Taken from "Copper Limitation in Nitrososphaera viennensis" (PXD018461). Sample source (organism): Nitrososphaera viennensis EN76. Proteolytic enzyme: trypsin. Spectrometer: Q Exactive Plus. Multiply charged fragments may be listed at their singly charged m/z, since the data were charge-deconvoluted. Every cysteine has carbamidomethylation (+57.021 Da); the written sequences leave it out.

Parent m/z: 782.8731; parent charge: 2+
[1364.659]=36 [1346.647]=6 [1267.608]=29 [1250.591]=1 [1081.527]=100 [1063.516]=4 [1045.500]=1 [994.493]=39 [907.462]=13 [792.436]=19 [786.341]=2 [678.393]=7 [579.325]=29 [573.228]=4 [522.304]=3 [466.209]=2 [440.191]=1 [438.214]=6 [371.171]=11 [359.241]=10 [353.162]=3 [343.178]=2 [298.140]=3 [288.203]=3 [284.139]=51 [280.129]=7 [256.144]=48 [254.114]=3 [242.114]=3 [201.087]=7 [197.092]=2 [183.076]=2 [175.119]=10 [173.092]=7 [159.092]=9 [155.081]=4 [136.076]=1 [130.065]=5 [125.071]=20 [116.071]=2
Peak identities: 136.076 immonium Y, 159.092 immonium W, 173.092 a2, 175.119 y1, 183.076 b2-H2O, 201.087 b2, 256.144 int. PW-CO, 280.129 b3-H2O, 284.139 int. PW, 288.203 y2, 298.140 b3, 353.162 int. PWS-H2O, 359.241 y3, 371.171 int. PWS, 466.209 b4-H2O, 522.304 y4, 573.228 int. PWSSD, 579.325 y5, 678.393 y6, 792.436 y7, 907.462 y8, 994.493 y9, 1063.516 y10-H2O, 1081.527 y10, 1250.591 y11-NH3, 1267.608 y11, 1346.647 y12-H2O, 1364.659 y12
Suggested sequence: EAPWSSDNVGYALR
ID confidence: almost certain
PTMs: none | Elemental formula: C69H101N19O23 | Calculated mass: 1563.7318 Da | Intensity explained: 90% | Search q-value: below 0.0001 | Protein: Glutamate--ammonia ligase (glnA2, A0A060HLL2) | Observed mass: 1563.732 Da